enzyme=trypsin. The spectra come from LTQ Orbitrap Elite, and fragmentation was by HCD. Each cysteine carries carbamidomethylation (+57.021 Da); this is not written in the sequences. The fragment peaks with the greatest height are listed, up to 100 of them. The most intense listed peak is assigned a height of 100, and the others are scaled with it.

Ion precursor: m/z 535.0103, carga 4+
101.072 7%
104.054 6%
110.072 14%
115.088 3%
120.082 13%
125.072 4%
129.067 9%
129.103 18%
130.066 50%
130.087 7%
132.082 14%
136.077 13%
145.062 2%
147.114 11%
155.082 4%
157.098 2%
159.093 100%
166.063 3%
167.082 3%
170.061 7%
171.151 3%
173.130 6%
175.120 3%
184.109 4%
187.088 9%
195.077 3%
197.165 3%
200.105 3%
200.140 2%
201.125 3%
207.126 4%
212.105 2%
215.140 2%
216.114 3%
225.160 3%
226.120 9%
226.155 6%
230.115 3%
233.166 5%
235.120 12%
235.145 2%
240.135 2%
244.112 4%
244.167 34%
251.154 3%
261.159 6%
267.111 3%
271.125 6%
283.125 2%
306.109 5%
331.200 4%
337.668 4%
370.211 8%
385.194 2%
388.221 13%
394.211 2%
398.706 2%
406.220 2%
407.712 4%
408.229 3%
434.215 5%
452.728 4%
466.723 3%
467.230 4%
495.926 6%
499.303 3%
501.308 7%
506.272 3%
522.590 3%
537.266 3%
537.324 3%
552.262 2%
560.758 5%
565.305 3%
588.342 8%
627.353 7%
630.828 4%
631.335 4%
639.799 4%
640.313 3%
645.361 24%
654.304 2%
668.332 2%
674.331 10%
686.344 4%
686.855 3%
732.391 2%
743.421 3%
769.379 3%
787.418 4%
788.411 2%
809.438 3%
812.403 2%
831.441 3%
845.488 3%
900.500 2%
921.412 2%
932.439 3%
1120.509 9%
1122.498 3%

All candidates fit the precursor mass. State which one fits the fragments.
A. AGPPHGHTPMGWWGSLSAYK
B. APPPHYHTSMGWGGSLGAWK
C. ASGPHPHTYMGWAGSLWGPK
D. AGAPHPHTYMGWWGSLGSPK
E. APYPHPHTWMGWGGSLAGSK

D

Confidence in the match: 99%
Identified fragments: [(101.072, "a2"), (104.054, "immonium M"), (110.072, "immonium H"), (129.067, "b2"), (129.103, "y1-H2O"), (130.087, "y1-NH3"), (136.077, "immonium Y"), (145.062, "int GS"), (147.114, "y1"), (157.098, "y3-H2O^2"), (159.093, "immonium W"), (173.130, "int SL-CO"), (200.105, "b3"), (201.125, "int SL"), (207.126, "int PH-CO"), (216.114, "int GW-CO"), (226.120, "int GAP"), (226.155, "y2-H2O"), (235.120, "int PH"), (244.112, "int GW"), (244.167, "y2"), (251.154, "y5^2"), (331.200, "y3"), (370.211, "y4-H2O"), (385.194, "b8^2"), (388.221, "y4"), (406.220, "a5"), (407.712, "y8-NH3^2"), (434.215, "b5"), (466.723, "b9^2"), (501.308, "y5"), (560.758, "b11^2"), (588.342, "y6"), (627.353, "y7-H2O"), (645.361, "y7"), (668.332, "b7"), (769.379, "b8"), (831.441, "y8"), (932.439, "b9"), (1120.509, "b11")]
Apparently also in the isolation window: NPQMTQLLHEFNK, 3+, precursor 533.94. Ions: b2 212.105, y2 261.159, y3 408.229, y5 674.331, y6 787.418, y7 900.500